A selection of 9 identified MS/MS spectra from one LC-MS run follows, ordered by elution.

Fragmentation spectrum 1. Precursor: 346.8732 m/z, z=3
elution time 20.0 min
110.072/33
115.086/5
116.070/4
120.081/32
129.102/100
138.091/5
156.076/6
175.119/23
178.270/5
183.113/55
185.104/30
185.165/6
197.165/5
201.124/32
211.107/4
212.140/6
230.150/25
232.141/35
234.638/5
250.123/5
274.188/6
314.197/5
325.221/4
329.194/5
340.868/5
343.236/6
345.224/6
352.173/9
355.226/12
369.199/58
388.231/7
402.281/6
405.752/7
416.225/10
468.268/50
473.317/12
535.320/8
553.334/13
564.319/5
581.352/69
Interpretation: EVTKLVHGR
Match probability: 99%
Ions assigned: imm(H) = 110.072, y1 = 175.119, y3^2 = 185.104, a2 = 201.124, b2-H2O = 211.107, internal TK-H2O = 212.140, internal TK = 230.150, y2 = 232.141, y4^2 = 234.638, p-H2O^3 = 340.868, internal TKL = 343.236, y3-NH3 = 352.173, y6^2 = 355.226, y3 = 369.199, y7^2 = 405.752, y4 = 468.268, b5-H2O = 553.334, y5 = 581.352

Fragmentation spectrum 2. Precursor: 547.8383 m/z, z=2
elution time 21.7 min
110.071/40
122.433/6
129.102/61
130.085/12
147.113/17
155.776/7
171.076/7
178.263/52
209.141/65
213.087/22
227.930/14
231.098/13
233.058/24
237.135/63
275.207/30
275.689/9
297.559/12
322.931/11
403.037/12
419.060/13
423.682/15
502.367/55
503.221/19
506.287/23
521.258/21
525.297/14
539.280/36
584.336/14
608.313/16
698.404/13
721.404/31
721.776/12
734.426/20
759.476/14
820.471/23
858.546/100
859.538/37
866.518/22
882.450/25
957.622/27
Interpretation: HVVGTNIVKK
Match probability: 99%
Ions assigned: imm(H) = 110.071, y1-H2O = 129.102, y1-NH3 = 130.085, y1 = 147.113, a2 = 209.141, b2 = 237.135, y2 = 275.207, b6 = 608.313, b7 = 721.404, y7 = 759.476, b8 = 820.471, y8 = 858.546, y9 = 957.622

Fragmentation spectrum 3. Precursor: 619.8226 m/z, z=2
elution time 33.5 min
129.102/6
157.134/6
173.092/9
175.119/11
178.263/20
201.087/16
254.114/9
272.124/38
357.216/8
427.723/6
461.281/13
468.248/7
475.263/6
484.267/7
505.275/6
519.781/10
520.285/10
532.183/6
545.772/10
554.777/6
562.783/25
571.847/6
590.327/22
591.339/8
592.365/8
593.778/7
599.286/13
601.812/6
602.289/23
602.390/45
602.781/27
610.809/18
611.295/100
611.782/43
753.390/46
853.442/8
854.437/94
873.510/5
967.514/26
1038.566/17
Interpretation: EAALTYEASKR
Match probability: 99%
Ions assigned: a2 = 173.092, y1 = 175.119, b2 = 201.087, b3-H2O = 254.114, b3 = 272.124, internal AALT = 357.216, y7^2 = 427.723, y4 = 461.281, b5-H2O = 468.248, y8-H2O^2 = 475.263, y8^2 = 484.267, y9^2 = 519.781, y9^2 M+1 = 520.285, y5 = 590.327, y6 = 753.390, y7 = 854.437, y8 = 967.514, y9 = 1038.566

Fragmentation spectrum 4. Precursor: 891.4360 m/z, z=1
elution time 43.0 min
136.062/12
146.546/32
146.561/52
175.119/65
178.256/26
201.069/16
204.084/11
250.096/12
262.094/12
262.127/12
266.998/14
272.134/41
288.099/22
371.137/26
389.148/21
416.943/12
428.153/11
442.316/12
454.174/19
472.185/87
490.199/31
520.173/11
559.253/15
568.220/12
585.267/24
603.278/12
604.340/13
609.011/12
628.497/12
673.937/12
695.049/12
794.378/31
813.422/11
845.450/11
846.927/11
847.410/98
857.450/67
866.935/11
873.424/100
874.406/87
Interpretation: PCSTTINR
Match probability: 99%
Ions assigned: y1 = 175.119, b2 = 201.069, b3 = 288.099, b4-H2O = 371.137, b4 = 389.148, b5-H2O = 472.185, b5 = 490.199, b6-H2O = 585.267, b6 = 603.278, y5 = 604.340, y7 = 794.378, p-H2O = 873.424, p-NH3 = 874.406

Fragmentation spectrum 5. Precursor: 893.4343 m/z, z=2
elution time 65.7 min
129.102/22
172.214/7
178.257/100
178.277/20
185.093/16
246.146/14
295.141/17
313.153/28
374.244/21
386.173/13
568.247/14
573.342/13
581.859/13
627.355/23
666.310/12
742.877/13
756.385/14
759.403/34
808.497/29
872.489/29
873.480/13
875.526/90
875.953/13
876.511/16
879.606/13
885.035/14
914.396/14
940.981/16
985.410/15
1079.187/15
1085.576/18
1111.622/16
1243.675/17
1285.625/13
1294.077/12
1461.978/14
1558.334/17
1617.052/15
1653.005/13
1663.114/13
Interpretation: DDPSQSANVLGEAQKLN
Match probability: 90%
Ions assigned: y2 = 246.146, y3 = 374.244, y5 = 573.342, y7 = 759.403, y8 = 872.489, b9 = 914.396, y12 = 1243.675

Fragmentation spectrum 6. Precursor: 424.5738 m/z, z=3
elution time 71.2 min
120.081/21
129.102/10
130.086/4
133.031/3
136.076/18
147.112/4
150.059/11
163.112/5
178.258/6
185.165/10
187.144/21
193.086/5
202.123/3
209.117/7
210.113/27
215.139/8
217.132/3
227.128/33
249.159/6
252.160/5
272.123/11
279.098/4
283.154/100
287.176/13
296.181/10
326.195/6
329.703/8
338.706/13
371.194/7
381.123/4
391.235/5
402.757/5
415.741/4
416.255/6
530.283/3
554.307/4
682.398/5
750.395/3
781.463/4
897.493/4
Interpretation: VIYDVKYLMK
Match probability: 90%
Ions assigned: y1-H2O = 129.102, y1-NH3 = 130.086, imm(Y) = 136.076, y1 = 147.112, a2 = 185.165, y3 = 391.235, y8^2 = 530.283, y4 = 554.307, y5 = 682.398, y6 = 781.463

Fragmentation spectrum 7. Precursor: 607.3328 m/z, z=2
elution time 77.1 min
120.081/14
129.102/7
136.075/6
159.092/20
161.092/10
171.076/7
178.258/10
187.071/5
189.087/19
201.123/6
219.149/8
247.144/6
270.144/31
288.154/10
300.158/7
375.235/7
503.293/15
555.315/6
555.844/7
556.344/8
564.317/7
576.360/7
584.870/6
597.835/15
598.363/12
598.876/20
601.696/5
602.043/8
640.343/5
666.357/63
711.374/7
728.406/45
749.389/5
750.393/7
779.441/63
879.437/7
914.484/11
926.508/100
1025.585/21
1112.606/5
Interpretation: TSVFLYQSLR
Match probability: 99%
Ions assigned: imm(F) = 120.081, imm(Y) = 136.075, a2 = 161.092, b2-H2O = 171.076, b2 = 189.087, internal SL = 201.123, internal VF-CO = 219.149, internal VF = 247.144, b3-H2O = 270.144, b3 = 288.154, y3 = 375.235, y4 = 503.293, y5 = 666.357, b6 = 711.374, y6 = 779.441, y7 = 926.508, y8 = 1025.585, y9 = 1112.606

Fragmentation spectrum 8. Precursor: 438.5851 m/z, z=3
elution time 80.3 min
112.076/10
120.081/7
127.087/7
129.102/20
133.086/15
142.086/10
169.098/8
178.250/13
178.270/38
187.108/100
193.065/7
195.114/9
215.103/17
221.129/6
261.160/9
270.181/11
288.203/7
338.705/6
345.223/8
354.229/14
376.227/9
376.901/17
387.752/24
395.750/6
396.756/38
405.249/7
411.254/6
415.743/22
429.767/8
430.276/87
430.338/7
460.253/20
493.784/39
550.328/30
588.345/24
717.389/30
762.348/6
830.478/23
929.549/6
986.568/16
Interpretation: DVIGVLEKGDRL
Match probability: 99%
Ions assigned: a2 = 187.108, b2 = 215.103, internal VIG = 270.181, y2 = 288.203, y7^2 = 415.743, y4 = 460.253, y9^2 = 493.784, y10^2 = 550.328, y5 = 588.345, y6 = 717.389, y7 = 830.478, y8 = 929.549, y9 = 986.568

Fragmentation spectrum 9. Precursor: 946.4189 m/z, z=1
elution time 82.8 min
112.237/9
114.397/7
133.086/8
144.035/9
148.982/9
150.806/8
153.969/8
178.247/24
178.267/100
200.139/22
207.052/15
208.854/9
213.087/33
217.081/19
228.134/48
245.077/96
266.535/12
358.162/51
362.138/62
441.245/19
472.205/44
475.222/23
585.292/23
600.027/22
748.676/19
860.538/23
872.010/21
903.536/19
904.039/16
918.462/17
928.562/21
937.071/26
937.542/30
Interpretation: DEINLPDM
Match probability: 98%
Ions assigned: a2 = 217.081, b2 = 245.077, b3 = 358.162, y3 = 362.138, b4 = 472.205, y4 = 475.222, b5 = 585.292

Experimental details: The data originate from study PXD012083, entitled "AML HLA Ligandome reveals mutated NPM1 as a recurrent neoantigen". Organism of origin: Homo sapiens. The sample: clinical group: acute myeloid leukemia; extract: HLA-bound peptides (immunoprecipitation). Protease digestion: not performed. Acquired with HCD fragmentation.